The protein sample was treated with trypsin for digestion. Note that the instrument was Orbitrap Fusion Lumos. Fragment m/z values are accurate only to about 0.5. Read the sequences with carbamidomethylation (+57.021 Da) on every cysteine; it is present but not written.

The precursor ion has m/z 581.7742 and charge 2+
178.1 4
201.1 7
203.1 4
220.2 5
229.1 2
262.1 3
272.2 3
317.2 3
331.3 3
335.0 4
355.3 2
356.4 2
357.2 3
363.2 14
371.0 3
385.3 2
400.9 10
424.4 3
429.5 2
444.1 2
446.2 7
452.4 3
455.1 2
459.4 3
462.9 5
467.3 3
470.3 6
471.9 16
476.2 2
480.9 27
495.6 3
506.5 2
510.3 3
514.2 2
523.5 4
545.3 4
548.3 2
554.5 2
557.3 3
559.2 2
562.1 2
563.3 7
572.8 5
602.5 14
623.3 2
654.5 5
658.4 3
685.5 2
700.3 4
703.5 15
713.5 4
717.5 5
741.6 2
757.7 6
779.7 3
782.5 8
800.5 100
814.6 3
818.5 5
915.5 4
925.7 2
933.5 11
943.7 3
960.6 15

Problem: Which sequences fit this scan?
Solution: SDCPTGVDLAK
Confidence: 99%

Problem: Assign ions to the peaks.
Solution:
331.3  y3
446.2  y4
545.3  y5
602.5  y6
703.5  y7
800.5  y8
400.9  y8++
960.6  y9
480.9  y9++
203.1  b2
363.2  b3
201.1  y2-NH3
685.5  y7-H2O
782.5  y8-H2O
471.9  y9-H2O++

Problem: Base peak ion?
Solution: mz=800.5; ion=y8; description=the last 8 residues (PTGVDLAK), charge 1+